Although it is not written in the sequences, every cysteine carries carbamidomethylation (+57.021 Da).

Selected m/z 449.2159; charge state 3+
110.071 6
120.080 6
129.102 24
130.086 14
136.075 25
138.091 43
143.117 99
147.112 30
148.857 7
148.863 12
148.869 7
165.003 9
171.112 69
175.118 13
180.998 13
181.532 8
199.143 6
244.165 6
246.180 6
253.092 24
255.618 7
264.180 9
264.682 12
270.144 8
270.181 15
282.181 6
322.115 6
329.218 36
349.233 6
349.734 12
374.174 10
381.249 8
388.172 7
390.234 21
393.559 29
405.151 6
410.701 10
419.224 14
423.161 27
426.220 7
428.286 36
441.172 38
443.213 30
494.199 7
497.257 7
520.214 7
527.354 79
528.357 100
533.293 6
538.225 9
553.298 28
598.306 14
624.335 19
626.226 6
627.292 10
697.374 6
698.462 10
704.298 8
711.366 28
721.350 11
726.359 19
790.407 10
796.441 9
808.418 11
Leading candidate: DHSTPPSAYGSVK
ID confidence: 99%
Alternative assignments: none
Modified residues: none
Formula: C58H88N16O21
Monoisotopic mass: 1344.6310 Da
Explained intensity: 32%
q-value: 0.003
Neutral mass: 1344.626 Da
Specificity: one end was not made by the enzyme
Peaks accounted for:
y1	147.112
y2	246.180
y4	390.234
y5	553.298
y6	624.335
y7	711.366
y8	808.418
b2	253.092
b4	441.172
b5	538.225
y1-H2O	129.102
y1-NH3	130.086
y8-H2O	790.407
b3-H2O	322.115
b4-H2O	423.161
b5-H2O	520.214
b7-H2O	704.298
b8-H2O^2	388.172
prec-H2O^3	443.213
imm. H	110.071
imm. Y	136.075

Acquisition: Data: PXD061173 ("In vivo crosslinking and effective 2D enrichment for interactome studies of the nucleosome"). Taxonomy: Homo sapiens. Recorded for this sample: strain: K562; material: whole cells; treatment: in vivo crosslinking with DSBSO; dose: 2 mM DSBSO; extract: DBCO bead affinity enrichment of crosslinked peptides, size exclusion fractionation; fraction: SEC fraction 10. Protease for the digest: trypsin. Acquisition details: instrument Orbitrap Eclipse, fragmentation HCD.